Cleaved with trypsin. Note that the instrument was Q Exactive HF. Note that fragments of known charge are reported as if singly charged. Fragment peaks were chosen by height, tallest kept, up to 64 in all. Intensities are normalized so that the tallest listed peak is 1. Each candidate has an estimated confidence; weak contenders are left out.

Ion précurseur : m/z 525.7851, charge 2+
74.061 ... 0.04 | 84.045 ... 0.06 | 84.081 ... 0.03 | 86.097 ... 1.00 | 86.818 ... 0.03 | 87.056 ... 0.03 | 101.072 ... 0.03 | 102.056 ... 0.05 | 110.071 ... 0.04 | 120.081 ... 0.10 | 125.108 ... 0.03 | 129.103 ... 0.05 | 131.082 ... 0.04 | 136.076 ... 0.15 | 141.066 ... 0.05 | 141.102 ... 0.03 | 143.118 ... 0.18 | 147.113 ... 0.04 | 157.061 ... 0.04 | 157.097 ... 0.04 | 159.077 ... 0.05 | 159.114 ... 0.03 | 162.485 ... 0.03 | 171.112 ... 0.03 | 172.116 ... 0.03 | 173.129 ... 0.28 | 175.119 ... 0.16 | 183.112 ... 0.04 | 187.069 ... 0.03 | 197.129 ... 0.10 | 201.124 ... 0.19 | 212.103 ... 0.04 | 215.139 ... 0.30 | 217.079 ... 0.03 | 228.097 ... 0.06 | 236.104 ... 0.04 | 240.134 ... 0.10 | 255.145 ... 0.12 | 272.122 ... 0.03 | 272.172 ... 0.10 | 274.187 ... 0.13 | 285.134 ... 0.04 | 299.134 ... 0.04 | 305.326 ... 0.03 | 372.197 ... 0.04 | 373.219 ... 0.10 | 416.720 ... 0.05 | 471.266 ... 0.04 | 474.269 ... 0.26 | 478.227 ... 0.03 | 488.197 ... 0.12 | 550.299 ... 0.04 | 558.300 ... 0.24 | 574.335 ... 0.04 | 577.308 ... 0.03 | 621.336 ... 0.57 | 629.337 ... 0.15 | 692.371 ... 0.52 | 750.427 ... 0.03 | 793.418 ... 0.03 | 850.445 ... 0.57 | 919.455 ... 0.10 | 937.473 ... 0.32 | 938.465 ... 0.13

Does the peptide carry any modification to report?
Modifications to report: none.

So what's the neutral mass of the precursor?
1049.556 Da, obtained as 2 × (m/z − 1.00728).

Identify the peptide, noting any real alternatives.
LSGTAFTTPR
Posterior probability: 0.99
Lower-ranked matches: n/a

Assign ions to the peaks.
Imm-T 74.06, Imm-L/I 86.10, Imm-F 120.08, internal GT-28 131.08, internal GT-18 141.07, internal GT 159.08, a2 173.13, y1 175.12, b2-18 183.11, b2 201.12, b3-18 240.13, y2-17 255.15, y2 272.17, y3 373.22, y8-18(2+) 416.72, y4 474.27, y5 621.34, y6 692.37, y7 793.42, y8 850.45, y9-18 919.46, y9 937.47

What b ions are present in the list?
b2.

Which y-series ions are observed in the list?
y1, y2, y3, y4, y5, y6, y7, y8 and y9.